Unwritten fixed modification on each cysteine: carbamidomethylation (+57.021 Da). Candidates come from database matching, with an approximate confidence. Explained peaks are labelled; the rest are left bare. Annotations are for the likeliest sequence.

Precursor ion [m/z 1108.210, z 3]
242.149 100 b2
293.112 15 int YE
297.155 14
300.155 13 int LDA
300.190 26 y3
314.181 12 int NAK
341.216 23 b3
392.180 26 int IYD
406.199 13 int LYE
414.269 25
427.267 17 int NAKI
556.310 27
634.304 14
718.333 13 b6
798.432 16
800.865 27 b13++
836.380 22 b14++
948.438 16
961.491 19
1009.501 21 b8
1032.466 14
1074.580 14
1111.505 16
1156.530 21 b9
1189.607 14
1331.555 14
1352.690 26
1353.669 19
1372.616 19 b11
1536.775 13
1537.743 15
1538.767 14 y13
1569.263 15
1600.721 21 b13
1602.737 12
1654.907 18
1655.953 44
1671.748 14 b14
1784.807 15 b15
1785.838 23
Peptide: LQVDFDKYM[+15.9949]SELDAIYDLYELENAKIPA (good)
Mods: oxidation on M9
Monoisotopic mass: 3321.6003 Da
Intensity explained: 53%
Bond coverage: 10 of 27
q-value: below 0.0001
Organism: Phaeodactylum tricornutum

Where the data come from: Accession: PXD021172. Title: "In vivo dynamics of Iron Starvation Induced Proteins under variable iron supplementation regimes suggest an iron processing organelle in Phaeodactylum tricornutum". The biological source of the sample is Phaeodactylum tricornutum. Recorded for this sample: material: cells. The digestion used trypsin. Acquisition was done on Q Exactive Plus.